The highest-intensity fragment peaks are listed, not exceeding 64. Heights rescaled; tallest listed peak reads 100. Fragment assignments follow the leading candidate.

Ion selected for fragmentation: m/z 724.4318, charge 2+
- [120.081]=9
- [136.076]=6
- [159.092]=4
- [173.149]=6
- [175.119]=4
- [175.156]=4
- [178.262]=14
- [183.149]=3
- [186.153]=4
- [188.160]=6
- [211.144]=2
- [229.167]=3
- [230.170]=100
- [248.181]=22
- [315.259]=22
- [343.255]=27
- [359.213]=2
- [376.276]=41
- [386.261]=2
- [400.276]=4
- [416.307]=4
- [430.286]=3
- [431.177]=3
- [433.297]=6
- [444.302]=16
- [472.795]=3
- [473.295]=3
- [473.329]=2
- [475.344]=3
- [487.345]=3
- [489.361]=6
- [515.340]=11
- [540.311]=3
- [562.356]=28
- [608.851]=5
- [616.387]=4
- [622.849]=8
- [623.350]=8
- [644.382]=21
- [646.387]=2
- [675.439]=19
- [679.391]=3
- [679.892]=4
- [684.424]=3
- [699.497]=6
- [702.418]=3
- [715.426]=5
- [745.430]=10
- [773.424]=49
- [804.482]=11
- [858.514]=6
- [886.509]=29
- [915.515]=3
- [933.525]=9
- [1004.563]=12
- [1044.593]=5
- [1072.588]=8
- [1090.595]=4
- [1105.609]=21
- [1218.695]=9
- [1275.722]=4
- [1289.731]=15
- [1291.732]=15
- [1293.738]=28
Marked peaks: y1 +K[TMT6plex] (376.276) | y2 +W (562.356) | y3 +L (675.439) | y4 +E (804.482) | y5 +E (933.525) | y6 +A (1004.563) | y7 +T (1105.609) | b1 +[TMT6plex]-L (343.255) | b2 +T (444.302) | b3 +A (515.340) | b4 +E (644.382) | b5 +E (773.424) | b6 +L (886.509) | b7 +W (1072.588) | y5-H2O (915.515) | a1 (315.259) | a2 (416.307) | a3 (487.345) | a4 (616.387) | a5 (745.430) | a6 (858.514) | a7 (1044.593) | precursor-H2O++ (715.426) | internal TAEE (431.177) | Imm-W (159.092) | intact tag (230.170)
Proposed peptide: [TMT6plex]-LTAEELWK[TMT6plex]
Assignment confidence: 0.99
Other contenders: none close
Chemical formula: C62[13C]8H112N12[15N]2O18
Intensity explained: 66%
Cleavages seen: 7 of 7
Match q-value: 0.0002
Measured neutral mass: 1446.849 Da
Order not fixed by the main ion series: none

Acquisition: The sample originates from Cricetulus griseus. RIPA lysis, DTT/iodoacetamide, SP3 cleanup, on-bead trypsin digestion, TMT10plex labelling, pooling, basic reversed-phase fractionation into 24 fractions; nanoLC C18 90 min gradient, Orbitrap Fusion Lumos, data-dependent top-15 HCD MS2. The sample: tmt channels: CHO-K1-IgG cells, CHL-YN-IgG cells, lung tissue (triplicates); fraction: 12. The protease used was trypsin. MS instrument: Orbitrap Fusion Lumos | fragmentation: HCD.